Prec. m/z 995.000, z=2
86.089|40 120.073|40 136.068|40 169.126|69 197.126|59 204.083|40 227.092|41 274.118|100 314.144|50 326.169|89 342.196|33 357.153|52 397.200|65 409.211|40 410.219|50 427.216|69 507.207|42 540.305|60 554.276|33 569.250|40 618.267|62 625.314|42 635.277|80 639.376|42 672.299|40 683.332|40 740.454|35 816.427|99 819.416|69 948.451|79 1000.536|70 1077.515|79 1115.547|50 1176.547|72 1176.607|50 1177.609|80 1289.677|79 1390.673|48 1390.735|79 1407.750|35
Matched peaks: 635.28 is y5; 819.42 is y7; 948.45 is y8; 1176.55 is y10; 1390.67 is y12; 274.12 is b2; 618.27 is y5-NH3; 326.17 is internal-PVE; 427.22 is internal-PVET
Candidate sequences:
#1 IC[Carbamidomethyl]PVETLVEEAIQC[Carbamidomethyl]AEK: 0.90
PTMs: carbamidomethylation on C2 and carbamidomethylation on C14
Molecular formula: C84H141N21O30S2
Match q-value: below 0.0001
Taxon: Homo sapiens
Precursor neutral mass: 1987.985 Da
Order not fixed by the main ion series: I1-C2, P3-E5, T6-L7, V8-E9, A11-I12, Q13-K17

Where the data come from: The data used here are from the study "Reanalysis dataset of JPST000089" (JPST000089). Material from Homo sapiens was analysed. Sample details: strain: TIG-120; material: dermal fibroblast cells. Proteins were digested with trypsin. MS instrument: TripleTOF 5600.